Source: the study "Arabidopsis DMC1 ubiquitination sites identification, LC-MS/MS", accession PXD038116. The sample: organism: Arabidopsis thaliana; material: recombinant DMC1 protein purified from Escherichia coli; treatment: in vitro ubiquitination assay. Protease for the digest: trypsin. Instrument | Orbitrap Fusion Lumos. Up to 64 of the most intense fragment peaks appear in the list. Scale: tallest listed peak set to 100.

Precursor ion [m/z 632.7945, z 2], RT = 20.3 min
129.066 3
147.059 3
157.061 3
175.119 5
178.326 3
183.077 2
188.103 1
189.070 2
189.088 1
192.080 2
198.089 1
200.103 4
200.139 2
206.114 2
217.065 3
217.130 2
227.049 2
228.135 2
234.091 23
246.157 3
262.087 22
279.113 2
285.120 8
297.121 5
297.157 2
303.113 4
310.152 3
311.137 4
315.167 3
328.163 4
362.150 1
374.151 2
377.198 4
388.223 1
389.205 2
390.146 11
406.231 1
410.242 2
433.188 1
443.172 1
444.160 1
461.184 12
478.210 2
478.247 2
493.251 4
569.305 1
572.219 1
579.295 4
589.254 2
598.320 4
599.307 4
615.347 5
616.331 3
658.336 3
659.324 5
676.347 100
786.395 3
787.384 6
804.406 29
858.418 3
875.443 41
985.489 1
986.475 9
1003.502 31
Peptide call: SC[+71.0371]QAQPTTMAR
Posterior probability: 99%
Could also be: n/a
Elemental formula: C49H85N17O18S2
Calculated mass: 1263.5700 Da
Explained intensity: 80%
Bonds covered: 9 of 10
Precursor neutral mass: 1263.574 Da
Order not shown by the fragments: S1-C2
Identified fragments:
y6: 676.347
y8: 875.443
y9: 1003.502
y7: 804.406
a2: 234.091
b2: 262.087
b4: 461.184
b3: 390.146
y9-NH3: 986.475
y7-NH3: 787.384
y1: 175.119
y6-NH3: 659.324
internal QA: 200.103
y9-H2O²⁺: 493.251
internal QAQ: 328.163
y5: 579.295
internal C[+71.0371]Q: 303.113
y3: 377.198
y2: 246.157
y7-H2O: 786.395
y8-NH3: 858.418
y6-H2O: 658.336
y4: 478.247
internal C[+71.0371]QA: 374.151
internal AQP: 297.157
b4-NH3: 444.160
b4-H2O: 443.172
y9-H2O: 985.489
a4: 433.188
b5-NH3: 572.219
a3: 362.150